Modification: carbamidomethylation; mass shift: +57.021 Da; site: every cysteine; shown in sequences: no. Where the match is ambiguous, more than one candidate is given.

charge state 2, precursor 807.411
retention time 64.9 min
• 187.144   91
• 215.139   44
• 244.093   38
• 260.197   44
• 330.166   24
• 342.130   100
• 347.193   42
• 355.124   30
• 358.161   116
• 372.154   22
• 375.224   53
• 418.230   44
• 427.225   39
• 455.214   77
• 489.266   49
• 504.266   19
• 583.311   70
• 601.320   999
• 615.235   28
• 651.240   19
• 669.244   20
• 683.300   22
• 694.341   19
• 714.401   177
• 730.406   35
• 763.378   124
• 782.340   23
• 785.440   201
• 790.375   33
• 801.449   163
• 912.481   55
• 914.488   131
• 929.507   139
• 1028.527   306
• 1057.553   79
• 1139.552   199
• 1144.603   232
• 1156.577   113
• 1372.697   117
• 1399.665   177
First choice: TIDQQNEALPEDLK [probable, 90%]
Mods: none
Chemical formula: C68H112N18O27
Backbone bonds with an ion: 11 of 13
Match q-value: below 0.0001
Protein: Microneme protein 2 (BN1205_047640, A0A0F7UZH2)
Species: Toxoplasma gondii
Neutral mass: 1612.807 Da
Residues whose order the peaks leave open: T1-I2, L13-K14
Peaks accounted for: 260.20 -> y(2), 375.22 -> y(3), 504.27 -> y(4), 601.32 -> y(5), 714.40 -> y(6), 785.44 -> y(7), 914.49 -> y(8), 1028.53 -> y(9), 1156.58 -> y(10), 1399.67 -> y(12), 215.14 -> b(2), 330.17 -> b(3), 583.31 -> y(5)-18, 1139.55 -> y(10)-17, 683.30 -> b(6)-17, 187.14 -> a(2), 244.09 -> internal-DQ, 342.13 -> internal-PED, 358.16 -> internal-EDL, 372.15 -> internal-DQQ, 455.21 -> internal-LPED

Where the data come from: Organisms in this study: Homo sapiens and Toxoplasma gondii RH. Conditions of this sample: strain: RH AP2XII-1 mAID / AP2XI-2 mAID; material: infected human foreskin fibroblast cells; genotype: AP2XII-1 and AP2XI-2 conditional double knockdown (auxin-inducible degron); treatment: indole-3-acetic acid (AP2 depletion); time: 48 h; medium: DMEM with 10% fetal bovine serum. Digest: trypsin. Instrument used: Q Exactive HF.